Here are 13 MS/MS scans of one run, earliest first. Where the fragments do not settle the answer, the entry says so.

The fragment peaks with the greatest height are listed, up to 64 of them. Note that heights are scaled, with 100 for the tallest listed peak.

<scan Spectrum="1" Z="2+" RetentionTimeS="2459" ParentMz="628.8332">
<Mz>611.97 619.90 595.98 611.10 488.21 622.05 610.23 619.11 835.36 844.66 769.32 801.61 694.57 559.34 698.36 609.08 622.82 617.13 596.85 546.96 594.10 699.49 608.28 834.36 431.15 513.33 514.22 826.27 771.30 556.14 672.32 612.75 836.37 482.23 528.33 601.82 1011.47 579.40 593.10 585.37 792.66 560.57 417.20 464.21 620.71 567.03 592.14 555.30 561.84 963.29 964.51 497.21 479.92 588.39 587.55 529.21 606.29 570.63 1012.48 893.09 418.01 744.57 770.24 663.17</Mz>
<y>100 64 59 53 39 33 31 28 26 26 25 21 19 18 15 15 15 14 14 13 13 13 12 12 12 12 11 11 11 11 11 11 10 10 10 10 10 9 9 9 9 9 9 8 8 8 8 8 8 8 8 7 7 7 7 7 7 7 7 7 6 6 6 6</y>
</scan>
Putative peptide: AAEALELAGNAAR
Confidence: very high, 99%
Alternatives: n/a
Modified residues: none; Cleavages seen: 5 of 12
What each peak is: 431.15 y(4), 488.21 y(5), 559.34 y(6), 672.32 y(7), 585.37 b(6), 698.36 b(7), 769.32 b(8), 826.27 b(9), 1011.47 b(11), 619.90 precursor-18^2, 770.24 b(8) M+1, 1012.48 b(11) M+1

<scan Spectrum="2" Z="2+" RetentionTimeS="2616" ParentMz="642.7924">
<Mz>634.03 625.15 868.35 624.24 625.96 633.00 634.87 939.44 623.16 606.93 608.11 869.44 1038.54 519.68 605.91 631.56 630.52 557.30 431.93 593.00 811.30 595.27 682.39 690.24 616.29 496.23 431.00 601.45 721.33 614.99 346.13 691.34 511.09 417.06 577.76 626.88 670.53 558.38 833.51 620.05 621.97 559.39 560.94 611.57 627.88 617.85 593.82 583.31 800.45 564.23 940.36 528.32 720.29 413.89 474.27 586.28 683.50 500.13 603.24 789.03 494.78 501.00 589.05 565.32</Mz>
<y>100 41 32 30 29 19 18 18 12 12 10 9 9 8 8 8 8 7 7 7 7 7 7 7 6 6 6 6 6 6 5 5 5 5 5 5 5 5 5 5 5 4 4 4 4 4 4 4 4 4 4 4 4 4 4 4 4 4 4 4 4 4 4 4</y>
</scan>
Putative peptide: N[+0.9840]MVAGESVYGEK
Confidence: very high, 98%
Alternatives: n/a
Modified residues: deamidation on N1; Cleavages seen: 7 of 11
What each peak is: 496.23 y(4), 595.27 y(5), 682.39 y(6), 811.30 y(7), 868.35 y(8), 939.44 y(9), 1038.54 y(10), 519.68 y(10)^2, 346.13 b(3), 417.06 b(4), 474.27 b(5), 603.24 b(6), 690.24 b(7), 586.28 b(6)-17, 634.03 precursor-18^2, 683.50 y(6) M+1, 869.44 y(8) M+1, 940.36 y(9) M+1

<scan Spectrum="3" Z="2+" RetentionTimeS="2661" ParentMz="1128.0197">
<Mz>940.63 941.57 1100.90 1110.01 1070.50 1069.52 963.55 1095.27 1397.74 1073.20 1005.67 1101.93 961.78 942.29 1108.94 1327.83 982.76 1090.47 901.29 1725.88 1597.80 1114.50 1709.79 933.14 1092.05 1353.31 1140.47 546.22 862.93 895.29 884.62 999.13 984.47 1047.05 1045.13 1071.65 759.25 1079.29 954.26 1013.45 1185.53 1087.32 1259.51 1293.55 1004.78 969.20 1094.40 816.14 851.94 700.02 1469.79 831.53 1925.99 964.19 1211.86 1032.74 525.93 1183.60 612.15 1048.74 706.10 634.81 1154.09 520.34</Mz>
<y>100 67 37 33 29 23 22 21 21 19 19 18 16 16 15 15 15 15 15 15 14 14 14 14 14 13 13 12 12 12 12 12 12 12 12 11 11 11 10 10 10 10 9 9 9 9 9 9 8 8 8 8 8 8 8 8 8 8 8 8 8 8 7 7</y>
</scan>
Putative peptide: VEDGEGAAGAAADAPAAAAAAGEGQR isolated at M+1
Confidence: high, 90%
Alternatives: n/a
Modified residues: none; Cleavages seen: 8 of 25
What each peak is: 546.22 y(5), 759.25 y(8), 901.29 y(10), 1069.52 y(12), 1140.47 y(13), 1397.74 y(16), 862.93 y(21)^2, 1013.45 y(24)^2, 1114.50 b(13), 1185.53 b(14)

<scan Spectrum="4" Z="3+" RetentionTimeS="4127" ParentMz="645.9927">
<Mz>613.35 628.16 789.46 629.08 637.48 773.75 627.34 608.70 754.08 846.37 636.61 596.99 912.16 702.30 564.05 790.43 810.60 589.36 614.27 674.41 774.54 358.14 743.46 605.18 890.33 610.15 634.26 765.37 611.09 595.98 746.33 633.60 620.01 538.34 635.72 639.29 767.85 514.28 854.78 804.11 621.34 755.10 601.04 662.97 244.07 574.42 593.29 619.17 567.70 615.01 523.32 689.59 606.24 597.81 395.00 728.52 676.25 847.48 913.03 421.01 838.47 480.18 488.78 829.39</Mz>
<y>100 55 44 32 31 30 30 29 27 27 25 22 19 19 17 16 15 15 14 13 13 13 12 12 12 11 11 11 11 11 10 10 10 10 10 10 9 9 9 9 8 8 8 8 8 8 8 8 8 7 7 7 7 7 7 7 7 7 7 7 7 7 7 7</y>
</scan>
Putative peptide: TPNSYILQQFENAANPK isolated at M+1
Confidence: high, 90%
Alternatives: n/a
Modified residues: none; Cleavages seen: 6 of 16
What each peak is: 244.07 y(2), 358.14 y(3), 743.46 y(7), 890.33 y(8), 676.25 b(6), 523.32 b(9)^2, 596.99 b(10)^2, 754.08 b(13)^2, 846.37 b(15)^2, 789.46 b(7) or b(14)^2

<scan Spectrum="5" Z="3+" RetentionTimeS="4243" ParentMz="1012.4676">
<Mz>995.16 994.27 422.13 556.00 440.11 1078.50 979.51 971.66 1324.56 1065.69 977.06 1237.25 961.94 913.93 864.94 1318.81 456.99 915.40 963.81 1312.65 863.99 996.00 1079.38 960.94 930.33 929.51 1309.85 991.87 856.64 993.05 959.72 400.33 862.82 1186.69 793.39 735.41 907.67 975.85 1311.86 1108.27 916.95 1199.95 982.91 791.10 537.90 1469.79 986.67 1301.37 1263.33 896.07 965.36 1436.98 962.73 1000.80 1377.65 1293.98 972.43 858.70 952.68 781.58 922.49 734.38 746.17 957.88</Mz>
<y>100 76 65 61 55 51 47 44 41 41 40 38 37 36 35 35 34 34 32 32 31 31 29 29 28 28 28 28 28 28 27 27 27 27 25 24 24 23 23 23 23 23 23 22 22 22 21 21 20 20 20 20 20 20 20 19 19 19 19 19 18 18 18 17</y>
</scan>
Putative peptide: NNAIVC[+57.0215]NIGHFDNEIDMN[+0.9840]GLETYPGVK
Confidence: high, 85%
Alternatives: something unlisted (very low, 15%)
Modified residues: carbamidomethylation on C6 and deamidation on N18; Cleavages seen: 10 of 26
What each peak is: 400.33 y(4), 793.39 y(7), 1078.50 y(10), 1324.56 y(12), 971.66 y(17)^2, 1469.79 b(13), 735.41 b(13)^2, 856.64 b(15)^2, 913.93 b(16)^2, 979.51 b(17)^2, 1065.69 b(19)^2, 1186.69 b(21)^2, 1237.25 b(22)^2, 1318.81 b(23)^2, 1079.38 y(10) M+1

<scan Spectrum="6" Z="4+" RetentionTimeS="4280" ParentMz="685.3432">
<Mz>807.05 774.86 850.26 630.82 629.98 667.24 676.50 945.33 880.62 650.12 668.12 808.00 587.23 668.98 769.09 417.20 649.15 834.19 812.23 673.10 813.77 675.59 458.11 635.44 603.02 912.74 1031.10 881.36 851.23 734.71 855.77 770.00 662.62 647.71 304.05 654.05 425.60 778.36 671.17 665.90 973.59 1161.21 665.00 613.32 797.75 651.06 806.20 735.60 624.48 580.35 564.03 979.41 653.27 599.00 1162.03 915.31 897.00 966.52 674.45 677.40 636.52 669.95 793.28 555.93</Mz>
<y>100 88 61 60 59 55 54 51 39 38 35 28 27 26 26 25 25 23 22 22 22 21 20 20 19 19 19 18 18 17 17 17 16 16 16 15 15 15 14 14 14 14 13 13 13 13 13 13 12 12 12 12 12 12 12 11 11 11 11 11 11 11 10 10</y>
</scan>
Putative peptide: VGYNPDK[+42.0470]VPFVPISGFEGDNM[+15.9949]IER
Confidence: moderate, 70%
Alternatives: something unlisted (very low, 30%)
What each peak is: 304.05 y(2), 417.20 y(3), 793.28 y(6), 850.26 y(7), 979.41 y(8), 912.74 y(16)^2, 915.31 b(8), 580.35 b(10)^2, 629.98 b(11)^2, 778.36 b(14)^2, 807.05 b(15)^2, 945.33 b(17)^2, 973.59 b(18)^2, 1031.10 b(19)^2, 880.62 b(16)^2 or y(23)^3, 851.23 y(7) M+1

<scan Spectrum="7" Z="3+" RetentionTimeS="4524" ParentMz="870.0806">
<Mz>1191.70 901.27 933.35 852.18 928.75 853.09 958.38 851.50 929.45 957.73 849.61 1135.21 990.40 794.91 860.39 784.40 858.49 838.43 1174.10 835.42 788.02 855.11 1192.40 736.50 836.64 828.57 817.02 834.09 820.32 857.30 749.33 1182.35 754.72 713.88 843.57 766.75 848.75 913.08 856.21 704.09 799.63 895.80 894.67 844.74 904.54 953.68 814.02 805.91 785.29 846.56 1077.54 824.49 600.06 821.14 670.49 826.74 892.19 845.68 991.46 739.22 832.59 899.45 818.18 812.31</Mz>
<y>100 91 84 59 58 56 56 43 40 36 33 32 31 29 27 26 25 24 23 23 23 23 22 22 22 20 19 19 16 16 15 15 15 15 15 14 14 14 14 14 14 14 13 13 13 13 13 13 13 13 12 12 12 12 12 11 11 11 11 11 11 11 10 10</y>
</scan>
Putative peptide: unknown

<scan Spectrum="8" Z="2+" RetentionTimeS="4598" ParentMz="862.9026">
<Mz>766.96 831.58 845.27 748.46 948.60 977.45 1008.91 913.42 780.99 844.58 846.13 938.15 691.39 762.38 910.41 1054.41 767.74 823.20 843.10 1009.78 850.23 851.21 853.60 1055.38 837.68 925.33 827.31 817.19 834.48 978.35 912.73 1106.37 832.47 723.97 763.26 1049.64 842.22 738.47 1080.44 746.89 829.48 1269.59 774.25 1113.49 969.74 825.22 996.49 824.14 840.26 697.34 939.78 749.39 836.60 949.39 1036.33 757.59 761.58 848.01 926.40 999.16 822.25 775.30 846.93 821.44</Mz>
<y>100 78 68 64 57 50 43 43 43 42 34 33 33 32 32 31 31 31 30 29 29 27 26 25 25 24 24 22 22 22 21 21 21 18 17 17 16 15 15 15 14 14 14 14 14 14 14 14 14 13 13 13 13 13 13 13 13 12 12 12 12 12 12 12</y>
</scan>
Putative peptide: VENLYEGPLDDIYAN
Confidence: very low, 25%
Alternatives: something unlisted (moderate, 75%)
What each peak is: 823.20 y(7), 977.45 y(9), 1106.37 y(10), 1269.59 y(11), 748.46 b(6), 1113.49 b(10)-17, 749.39 b(6) M+1, 824.14 y(7) M+1, 978.35 y(9) M+1

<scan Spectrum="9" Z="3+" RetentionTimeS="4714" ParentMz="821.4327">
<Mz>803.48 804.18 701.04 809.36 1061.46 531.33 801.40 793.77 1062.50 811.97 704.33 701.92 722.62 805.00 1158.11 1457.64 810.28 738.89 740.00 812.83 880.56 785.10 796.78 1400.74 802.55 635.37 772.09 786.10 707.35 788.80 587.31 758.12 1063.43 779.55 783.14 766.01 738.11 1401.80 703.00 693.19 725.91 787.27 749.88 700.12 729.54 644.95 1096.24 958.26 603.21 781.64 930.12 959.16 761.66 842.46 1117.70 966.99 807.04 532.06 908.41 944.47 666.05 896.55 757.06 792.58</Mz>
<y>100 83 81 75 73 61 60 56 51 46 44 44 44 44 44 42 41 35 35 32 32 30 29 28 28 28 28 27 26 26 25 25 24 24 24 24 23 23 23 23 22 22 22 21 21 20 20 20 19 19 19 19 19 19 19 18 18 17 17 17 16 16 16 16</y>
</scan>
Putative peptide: IELSSTAQTEINLPFITADAAGAK isolated at M+1
Confidence: high, 90%
Alternatives: n/a
Modified residues: none; Cleavages seen: 10 of 23
What each peak is: 532.06 y(6), 603.21 y(7), 704.33 y(8), 1061.46 y(11), 644.95 y(13)^2, 766.01 y(15)^2, 880.56 y(17)^2, 966.99 y(19)^2, 1400.74 b(13), 701.04 b(13)^2, 749.88 b(14)^2, 930.12 b(17)^2, 1158.11 b(23)^2, 635.37 b(12)-18^2, 1062.50 y(11) M+1

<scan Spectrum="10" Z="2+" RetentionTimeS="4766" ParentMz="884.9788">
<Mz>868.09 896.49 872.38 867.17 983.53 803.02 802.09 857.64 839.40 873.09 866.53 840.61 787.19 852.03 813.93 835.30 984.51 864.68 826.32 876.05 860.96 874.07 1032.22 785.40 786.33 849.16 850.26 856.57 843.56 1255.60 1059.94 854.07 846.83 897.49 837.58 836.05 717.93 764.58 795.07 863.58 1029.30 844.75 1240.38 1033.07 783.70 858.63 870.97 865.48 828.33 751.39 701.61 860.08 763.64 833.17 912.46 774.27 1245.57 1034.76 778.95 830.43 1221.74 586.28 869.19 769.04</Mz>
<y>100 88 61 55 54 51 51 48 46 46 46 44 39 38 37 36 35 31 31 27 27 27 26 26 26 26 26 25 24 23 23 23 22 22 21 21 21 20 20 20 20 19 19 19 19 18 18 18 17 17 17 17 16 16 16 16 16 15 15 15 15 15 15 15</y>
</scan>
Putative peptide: ELAAEAEASGPILDLLR isolated at M+1
Confidence: low, 45%
Alternatives: something unlisted (low, 55%)
What each peak is: 839.40 y(7), 896.49 y(8), 983.53 y(9), 785.40 b(8), 872.38 b(9), 897.49 y(8) M+1, 984.51 y(9) M+1

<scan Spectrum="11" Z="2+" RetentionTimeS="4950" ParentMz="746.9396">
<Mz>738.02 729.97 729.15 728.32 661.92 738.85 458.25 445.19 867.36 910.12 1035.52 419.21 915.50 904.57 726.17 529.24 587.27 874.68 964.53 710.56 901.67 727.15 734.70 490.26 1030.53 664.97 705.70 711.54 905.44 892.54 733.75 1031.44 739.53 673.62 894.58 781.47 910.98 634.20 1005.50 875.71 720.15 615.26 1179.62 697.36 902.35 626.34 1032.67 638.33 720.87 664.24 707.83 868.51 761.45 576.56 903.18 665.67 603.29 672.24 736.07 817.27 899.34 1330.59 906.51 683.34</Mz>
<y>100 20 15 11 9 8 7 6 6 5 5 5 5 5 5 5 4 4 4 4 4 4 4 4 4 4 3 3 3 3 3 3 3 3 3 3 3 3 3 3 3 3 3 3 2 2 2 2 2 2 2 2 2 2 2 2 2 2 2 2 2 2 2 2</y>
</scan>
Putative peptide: SLLALQGPLAAPTLQ
Confidence: very low, 25%
Alternatives: something unlisted (moderate, 75%)
What each peak is: 458.25 y(4), 529.24 y(5), 867.36 y(9), 1179.62 y(12), 626.34 b(6), 683.34 b(7), 964.53 b(10), 1035.52 b(11), 738.02 precursor-18^2, 868.51 y(9) M+1

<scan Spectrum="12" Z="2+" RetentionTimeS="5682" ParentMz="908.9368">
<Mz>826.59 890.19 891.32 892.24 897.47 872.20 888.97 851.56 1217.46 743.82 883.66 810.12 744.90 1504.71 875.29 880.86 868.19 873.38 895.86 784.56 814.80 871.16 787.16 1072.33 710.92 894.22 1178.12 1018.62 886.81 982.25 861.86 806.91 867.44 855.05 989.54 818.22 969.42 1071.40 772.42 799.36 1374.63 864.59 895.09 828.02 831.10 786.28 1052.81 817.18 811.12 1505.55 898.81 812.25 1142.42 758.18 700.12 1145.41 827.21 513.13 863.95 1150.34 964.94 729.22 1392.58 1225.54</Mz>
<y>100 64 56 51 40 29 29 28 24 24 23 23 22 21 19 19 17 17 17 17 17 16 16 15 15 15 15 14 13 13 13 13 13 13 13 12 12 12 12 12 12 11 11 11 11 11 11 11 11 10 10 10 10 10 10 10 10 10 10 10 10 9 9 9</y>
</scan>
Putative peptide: WFGGNLASGGAAGASSLFF
Confidence: moderate, 70%
Alternatives: something unlisted (very low, 30%)
What each peak is: 513.13 y(4), 799.36 y(8), 1071.40 y(12), 1142.42 y(13), 890.19 b(9), 1217.46 b(14), 1504.71 b(17), 729.22 b(7)-17, 1072.33 b(12)-17, 1505.55 b(17) M+1

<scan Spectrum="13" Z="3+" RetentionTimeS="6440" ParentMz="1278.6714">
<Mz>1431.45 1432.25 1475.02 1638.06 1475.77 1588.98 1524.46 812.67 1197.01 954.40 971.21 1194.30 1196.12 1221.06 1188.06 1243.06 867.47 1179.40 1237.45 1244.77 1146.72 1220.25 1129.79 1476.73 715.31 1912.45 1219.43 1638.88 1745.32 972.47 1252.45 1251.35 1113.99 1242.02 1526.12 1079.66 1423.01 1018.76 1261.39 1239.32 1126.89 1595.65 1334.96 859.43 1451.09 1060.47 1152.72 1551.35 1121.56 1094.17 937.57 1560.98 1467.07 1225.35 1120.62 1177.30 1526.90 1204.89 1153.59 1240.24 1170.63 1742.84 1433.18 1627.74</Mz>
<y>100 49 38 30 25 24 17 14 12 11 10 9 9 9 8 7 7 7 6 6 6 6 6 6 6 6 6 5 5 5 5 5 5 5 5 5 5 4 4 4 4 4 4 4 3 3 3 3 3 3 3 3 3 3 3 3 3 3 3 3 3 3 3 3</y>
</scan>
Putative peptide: TGSVTIVGAVSPPGGDFSDPVTSATLSIVQVFWGLDKK isolated at M+1
Confidence: low, 50%
Alternatives: TGSVTIVGAVSPPGGDFSDPVTSATLSIVQ[+0.9840]VFWGLDKK (very low, 10%); something unlisted (low, 40%)
The 1 Da shift has two readings: isotope or deamidation.
What each peak is (best match): 1120.62 y(9), 1431.45 y(27)^2, 1475.02 y(28)^2, 1524.46 y(29)^2, 1638.06 y(32)^2, 1197.01 y(35)^3, 715.31 b(8), 972.47 b(11), 971.21 b(21)^2, 1251.35 b(27)^2, 867.47 b(10)-18, 954.40 b(11)-18 or y(27)^3

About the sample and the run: Digestion of the proteins employed trypsin. Fragmentation was done with CID. MS2 resolution: low (0.5 m/z tolerance).